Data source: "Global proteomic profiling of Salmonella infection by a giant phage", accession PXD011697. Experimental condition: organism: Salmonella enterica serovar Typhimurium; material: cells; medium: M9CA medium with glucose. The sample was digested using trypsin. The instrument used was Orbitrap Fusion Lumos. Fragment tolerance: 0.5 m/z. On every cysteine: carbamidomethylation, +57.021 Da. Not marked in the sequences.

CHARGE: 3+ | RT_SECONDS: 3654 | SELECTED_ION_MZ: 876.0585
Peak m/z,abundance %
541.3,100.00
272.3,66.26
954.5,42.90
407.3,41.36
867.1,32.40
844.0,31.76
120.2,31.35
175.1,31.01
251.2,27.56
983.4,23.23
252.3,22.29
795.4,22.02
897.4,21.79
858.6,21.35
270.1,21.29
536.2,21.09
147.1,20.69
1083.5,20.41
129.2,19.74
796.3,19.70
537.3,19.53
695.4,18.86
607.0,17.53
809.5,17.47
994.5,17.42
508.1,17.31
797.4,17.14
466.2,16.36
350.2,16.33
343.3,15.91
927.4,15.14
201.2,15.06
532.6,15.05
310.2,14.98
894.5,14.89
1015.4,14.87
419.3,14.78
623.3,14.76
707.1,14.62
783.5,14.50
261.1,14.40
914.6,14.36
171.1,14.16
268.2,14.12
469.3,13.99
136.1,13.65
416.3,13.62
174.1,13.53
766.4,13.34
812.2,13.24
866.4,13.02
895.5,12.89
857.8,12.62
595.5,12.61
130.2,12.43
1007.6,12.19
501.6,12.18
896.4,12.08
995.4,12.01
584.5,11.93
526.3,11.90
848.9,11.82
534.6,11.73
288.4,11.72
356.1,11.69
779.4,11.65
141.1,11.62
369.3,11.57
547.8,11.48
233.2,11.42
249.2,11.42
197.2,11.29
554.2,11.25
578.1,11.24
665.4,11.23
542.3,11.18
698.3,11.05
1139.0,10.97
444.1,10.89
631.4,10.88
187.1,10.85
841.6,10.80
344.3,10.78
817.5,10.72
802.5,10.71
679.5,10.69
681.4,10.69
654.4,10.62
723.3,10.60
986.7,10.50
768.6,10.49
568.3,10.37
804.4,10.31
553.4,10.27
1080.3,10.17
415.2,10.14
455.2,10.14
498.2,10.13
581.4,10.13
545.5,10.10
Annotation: {"y1": 175.1, "y2": 272.3, "y3": 343.3, "y5": 541.3, "y7": 783.5, "y9": 954.5, "y10": 1083.5, "y14++": 768.6, "y18++": 1015.4, "b4": 469.3, "b7++": 407.3, "y7-NH3": 766.4, "b7-H2O": 795.4, "b8-NH3": 927.4, "imm F": 120.2, "y5 M+1": 542.3}
Interpretation: QPQDKDTMFAFSM[+15.9949]EGNNQPTAPR (prob. 80%); alternatively QPQDKDTM[+15.9949]FAFSMEGNNQPTAPR (prob. 15%)
Observed mass: 2625.154 Da